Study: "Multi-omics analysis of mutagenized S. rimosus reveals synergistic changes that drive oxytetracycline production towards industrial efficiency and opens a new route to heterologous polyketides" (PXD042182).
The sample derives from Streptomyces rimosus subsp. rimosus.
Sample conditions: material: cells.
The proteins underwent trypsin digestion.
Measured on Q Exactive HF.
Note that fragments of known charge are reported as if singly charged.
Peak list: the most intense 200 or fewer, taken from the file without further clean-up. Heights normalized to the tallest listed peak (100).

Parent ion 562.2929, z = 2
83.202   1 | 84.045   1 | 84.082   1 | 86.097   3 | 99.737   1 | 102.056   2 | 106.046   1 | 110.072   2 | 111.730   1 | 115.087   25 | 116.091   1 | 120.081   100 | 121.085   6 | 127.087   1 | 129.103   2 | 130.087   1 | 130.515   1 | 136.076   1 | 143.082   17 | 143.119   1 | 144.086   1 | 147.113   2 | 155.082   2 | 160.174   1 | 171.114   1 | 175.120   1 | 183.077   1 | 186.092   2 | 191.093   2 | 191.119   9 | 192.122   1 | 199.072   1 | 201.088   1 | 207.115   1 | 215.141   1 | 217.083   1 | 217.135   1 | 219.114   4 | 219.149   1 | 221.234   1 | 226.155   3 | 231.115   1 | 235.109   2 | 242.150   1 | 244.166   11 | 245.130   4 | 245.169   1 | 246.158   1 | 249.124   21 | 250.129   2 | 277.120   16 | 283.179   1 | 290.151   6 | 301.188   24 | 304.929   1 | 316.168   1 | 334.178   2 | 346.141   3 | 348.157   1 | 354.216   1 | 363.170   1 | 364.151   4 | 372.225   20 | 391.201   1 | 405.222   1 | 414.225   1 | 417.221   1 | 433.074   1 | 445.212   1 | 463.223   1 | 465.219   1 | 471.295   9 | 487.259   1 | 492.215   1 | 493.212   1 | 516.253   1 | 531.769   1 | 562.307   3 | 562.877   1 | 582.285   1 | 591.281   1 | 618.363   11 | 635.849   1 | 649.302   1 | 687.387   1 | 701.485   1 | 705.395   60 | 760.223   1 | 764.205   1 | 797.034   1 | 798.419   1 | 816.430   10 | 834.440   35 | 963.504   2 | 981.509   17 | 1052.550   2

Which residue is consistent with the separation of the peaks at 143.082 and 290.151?
Observed 147.069, residue mass 147.068, matched to phenylalanine (F).

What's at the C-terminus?
Lysine, i.e. K.

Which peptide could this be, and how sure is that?
AAFESFVAGPK
Match confidence: 0.99

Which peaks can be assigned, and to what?
120.081 -> imm. F; 705.395 -> y7; 834.440 -> y8; 115.087 -> a2; 301.188 -> y3; 249.124 -> int FE-CO; 372.225 -> y4; 143.082 -> b2; 981.509 -> y9; 277.120 -> int FE; 244.166 -> y2; 618.363 -> y6; 816.430 -> y8-H2O; 191.119 -> int AF-CO; 471.295 -> y5; 290.151 -> b3; 121.085 -> imm. F M+1; 364.151 -> int FES; 219.114 -> int AF; 226.155 -> y2-H2O; 346.141 -> int FES-H2O; 102.056 -> imm. E; 147.113 -> y1; 963.504 -> y9-H2O; 235.109 -> int SF; 1052.550 -> y10; 129.103 -> y1-H2O; 155.082 -> int GP; 334.178 -> int SFV; 250.129 -> int FE-CO M+1; 84.082 -> imm. K-NH3; 687.387 -> y7-H2O; 348.157 -> int AFE; 127.087 -> int GP-CO; 316.168 -> int SFV-H2O; 171.114 -> int VA; 199.072 -> int ES-H2O; 245.169 -> y2 M+1; 283.179 -> y3-H2O; 144.086 -> b2 M+1; 463.223 -> int ESFV; 130.087 -> y1-NH3; 84.045 -> imm. E-H2O; 116.091 -> a2 M+1; 192.122 -> int AF-CO M+1; 217.083 -> int ES; 143.119 -> int VA-CO; 207.115 -> int SF-CO; 354.216 -> y4-H2O

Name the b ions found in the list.
b2 and b3.

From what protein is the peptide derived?
Large ribosomal subunit protein uL4 (rplD, A0ABY3Z4Y5), residues 197 to 207.